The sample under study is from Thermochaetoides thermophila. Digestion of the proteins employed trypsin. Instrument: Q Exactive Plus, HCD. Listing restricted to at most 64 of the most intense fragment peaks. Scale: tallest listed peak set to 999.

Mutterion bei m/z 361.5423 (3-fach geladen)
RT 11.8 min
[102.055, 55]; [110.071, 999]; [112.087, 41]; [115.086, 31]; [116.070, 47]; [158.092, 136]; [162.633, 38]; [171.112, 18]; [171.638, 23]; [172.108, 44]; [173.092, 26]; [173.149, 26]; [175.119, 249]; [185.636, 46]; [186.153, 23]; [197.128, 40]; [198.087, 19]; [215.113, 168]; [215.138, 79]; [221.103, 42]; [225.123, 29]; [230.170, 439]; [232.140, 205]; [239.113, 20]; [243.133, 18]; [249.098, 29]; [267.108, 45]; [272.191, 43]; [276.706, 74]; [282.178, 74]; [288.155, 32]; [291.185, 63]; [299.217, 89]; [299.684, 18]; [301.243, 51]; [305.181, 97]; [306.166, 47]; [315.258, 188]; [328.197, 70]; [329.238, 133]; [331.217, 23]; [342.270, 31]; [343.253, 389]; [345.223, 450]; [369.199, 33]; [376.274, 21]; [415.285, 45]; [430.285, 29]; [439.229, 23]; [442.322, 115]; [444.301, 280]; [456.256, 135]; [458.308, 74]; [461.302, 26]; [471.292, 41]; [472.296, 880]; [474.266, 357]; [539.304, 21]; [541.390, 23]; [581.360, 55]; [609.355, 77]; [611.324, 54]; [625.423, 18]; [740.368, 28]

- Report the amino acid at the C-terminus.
  Arginine (R).

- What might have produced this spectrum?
  (tmt)-LEHELGR [confident]

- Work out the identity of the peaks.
  102.055 immonium E | 110.071 immonium H | 112.087 immonium R-NH3 | 158.092 y1-NH3+ | 171.112 internal-LG | 175.119 y1+ | 215.113 y2-NH3+ | 215.138 internal-EL-CO | 225.123 internal-EL-H2O | 230.170 intact tag | 232.140 y2+ | 239.113 internal-EH-CO | 243.133 internal-EL | 249.098 internal-EH-H2O | 267.108 internal-EH | 305.181 b3++ | 306.166 y5++ | 315.258 a1+ | 328.197 y3-NH3+ | 343.253 b1+ | 345.223 y3+ | 444.301 a2+ | 456.256 y4-H2O+ | 472.296 b2+ | 474.266 y4+ | 581.360 a3+ | 609.355 b3+ | 611.324 y5+ | 740.368 y6+

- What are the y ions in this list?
  y1, y2, y3, y4, y5 and y6.